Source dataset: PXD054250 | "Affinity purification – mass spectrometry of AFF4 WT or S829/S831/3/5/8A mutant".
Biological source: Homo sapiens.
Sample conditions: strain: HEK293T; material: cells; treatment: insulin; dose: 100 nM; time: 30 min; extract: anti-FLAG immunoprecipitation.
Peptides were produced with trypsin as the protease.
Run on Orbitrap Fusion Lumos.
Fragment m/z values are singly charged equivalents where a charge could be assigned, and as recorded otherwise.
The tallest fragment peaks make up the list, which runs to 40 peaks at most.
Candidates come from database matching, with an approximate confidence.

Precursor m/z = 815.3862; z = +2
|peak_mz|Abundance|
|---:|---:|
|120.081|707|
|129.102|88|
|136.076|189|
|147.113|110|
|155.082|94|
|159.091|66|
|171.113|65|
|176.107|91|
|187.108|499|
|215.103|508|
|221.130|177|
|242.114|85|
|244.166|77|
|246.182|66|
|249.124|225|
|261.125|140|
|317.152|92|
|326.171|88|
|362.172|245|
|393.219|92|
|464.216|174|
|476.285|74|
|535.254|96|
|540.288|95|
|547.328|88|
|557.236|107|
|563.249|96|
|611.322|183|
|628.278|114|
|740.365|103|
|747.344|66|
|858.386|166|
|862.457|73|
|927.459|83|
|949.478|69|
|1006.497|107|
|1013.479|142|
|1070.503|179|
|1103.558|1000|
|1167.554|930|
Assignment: DVFTPGSWEAFM[Oxidation]VK (prob. 0.99)
Calculated monoisotopic mass: 1628.7545 Da
Mass error: +2.1 ppm
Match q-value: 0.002
Protein: Tuftelin-interacting protein 11 (TFIP11, Q9UBB9)
Residues: 597-610
Protein's organism: Homo sapiens
Peak assignments: 120.081 Imm-F, 129.102 y1-H2O+, 147.113 y1+, 155.082 internal PG, 159.091 Imm-W, 187.108 a2+, 215.103 b2+, 221.130 internal FT-CO, 242.114 internal PGS, 246.182 y2+, 249.124 internal FT, 362.172 b3+, 393.219 y3+, 476.285 y4-CH4SO+, 540.288 y4+, 547.328 y5-CH4SO+, 557.236 internal PGSWE, 611.322 y5+, 628.278 internal PGSWEA, 740.365 y6+, 949.478 y8-CH4SO+, 1006.497 y9-CH4SO+, 1013.479 y8+, 1070.503 y9+, 1103.558 y10-CH4SO+, 1167.554 y10+